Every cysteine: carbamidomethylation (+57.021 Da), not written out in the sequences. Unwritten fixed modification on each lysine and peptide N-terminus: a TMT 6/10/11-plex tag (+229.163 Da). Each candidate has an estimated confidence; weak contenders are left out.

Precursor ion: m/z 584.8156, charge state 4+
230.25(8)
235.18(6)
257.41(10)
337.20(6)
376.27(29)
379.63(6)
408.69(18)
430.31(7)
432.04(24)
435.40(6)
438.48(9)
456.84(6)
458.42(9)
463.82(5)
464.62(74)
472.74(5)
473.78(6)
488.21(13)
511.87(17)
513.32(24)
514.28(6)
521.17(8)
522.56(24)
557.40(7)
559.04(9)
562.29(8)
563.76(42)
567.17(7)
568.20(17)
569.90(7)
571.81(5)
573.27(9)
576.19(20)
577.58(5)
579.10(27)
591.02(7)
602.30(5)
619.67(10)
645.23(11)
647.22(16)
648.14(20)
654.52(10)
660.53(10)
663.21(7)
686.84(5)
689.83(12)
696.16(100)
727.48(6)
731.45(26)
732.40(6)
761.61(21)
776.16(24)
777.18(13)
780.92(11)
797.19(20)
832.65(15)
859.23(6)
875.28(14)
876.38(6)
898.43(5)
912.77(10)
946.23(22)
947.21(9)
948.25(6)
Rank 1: CWSLVAPHLVEAACHK [confident]
Modifications: only the fixed ones | Molecular formula: C99[13C]8H168N26[15N]2O26S2 | Calculated monoisotopic mass: 2335.2335 Da | Matched intensity: 60% | Species: Homo sapiens
Fragment matches:
337.20: y3++
376.27: y1
432.04: y9+++
464.62: y10+++
472.74: y6++
513.32: y2
514.28: y2 isotope
576.19: b2
579.10: y8++
645.23: b3-H2O
647.22: y9++ or b9++
654.52: b15+++
663.21: b3
696.16: y10++
731.45: y11++
761.61: b11++
776.16: b4
777.18: b4 isotope
780.92: y12++
797.19: b12++ or y5-H2O
832.65: b13++
875.28: b5
876.38: b5 isotope
912.77: b14++
946.23: b6
947.21: b6 isotope

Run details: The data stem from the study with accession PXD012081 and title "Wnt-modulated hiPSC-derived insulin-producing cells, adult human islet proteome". Taxonomy: Homo sapiens. Conditions of this sample: run type: fraction series; material: hiPSC-derived pancreatic endocrine cells and adult pancreatic islets (mixed in TMT pool); extract: basic pH reversed-phase peptide fraction. Cleaved with trypsin. MS/MS on Orbitrap Fusion, fragmentation by CID. Fragment m/z values are accurate only to about 0.5.